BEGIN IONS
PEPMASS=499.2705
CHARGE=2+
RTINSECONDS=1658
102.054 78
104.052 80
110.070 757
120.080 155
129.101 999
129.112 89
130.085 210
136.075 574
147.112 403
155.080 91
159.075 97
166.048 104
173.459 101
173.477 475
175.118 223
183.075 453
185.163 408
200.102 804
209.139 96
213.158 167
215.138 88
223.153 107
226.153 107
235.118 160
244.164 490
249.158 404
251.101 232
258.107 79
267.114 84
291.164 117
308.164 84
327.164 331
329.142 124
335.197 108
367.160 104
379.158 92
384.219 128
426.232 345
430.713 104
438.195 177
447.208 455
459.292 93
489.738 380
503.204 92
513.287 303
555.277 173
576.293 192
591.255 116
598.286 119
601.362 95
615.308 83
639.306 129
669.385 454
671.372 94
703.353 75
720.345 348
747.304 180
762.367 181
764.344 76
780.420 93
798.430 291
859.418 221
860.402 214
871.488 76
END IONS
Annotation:
m/z 147.112: y1
m/z 244.164: y2
m/z 669.385: y7
m/z 335.197: y7^2
m/z 798.430: y8
m/z 200.102: b2
m/z 329.142: b3
m/z 129.101: y1-H2O
m/z 130.085: y1-NH3
m/z 226.153: y2-H2O
m/z 780.420: y8-H2O
m/z 183.075: b2-NH3
m/z 327.164: int(PSAA)
m/z 426.232: int(PSAAV)
m/z 102.054: immonium E
Best hit: AQEPSAAVPK
Reliability: 90%
Modifications: none; Monoisotopic mass: 996.5240 Da; Matched intensity: 37%; Cleavages seen: 4 of 9; Observed mass: 996.526 Da

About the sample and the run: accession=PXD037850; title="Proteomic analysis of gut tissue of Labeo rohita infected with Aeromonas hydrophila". Origin (species): Labeo rohita. The sample: material: intestine tissue; treatment: vehicle (PBS injection); time: 48 hours post infection. The proteins were cleaved with trypsin. Instrument used: Orbitrap Fusion. Fragmentation used: HCD.